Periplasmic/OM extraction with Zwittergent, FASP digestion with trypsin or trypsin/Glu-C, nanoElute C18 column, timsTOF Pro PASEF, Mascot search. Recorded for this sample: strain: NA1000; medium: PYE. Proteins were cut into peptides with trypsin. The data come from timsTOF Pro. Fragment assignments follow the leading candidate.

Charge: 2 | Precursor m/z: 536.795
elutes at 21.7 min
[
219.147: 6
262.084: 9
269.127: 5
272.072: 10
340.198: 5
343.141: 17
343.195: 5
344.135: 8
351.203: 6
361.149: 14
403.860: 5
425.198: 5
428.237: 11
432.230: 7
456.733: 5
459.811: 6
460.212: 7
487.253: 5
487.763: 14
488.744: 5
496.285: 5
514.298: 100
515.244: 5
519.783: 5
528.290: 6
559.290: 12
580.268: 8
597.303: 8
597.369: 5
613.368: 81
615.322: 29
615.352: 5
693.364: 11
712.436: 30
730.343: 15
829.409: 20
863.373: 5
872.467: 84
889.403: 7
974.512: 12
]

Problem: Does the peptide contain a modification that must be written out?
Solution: Yes, the following: carbamidomethylation on C3.

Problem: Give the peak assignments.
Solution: y5 at 514.30, y6 +V at 613.37, y7 +V at 712.44, y8 +C(+57.02) at 872.47, y9^2 +T at 487.25, b3 +VTC(+57.02) at 361.15, b5 +VV at 559.29, y3-NH3 at 343.20, b3-H2O at 343.14, precursor-NH3^2 at 528.29, TC(+57.02) internal at 262.08

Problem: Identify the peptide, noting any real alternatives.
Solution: VTC(+57.02)VVPGNVK
Posterior probability: 0.99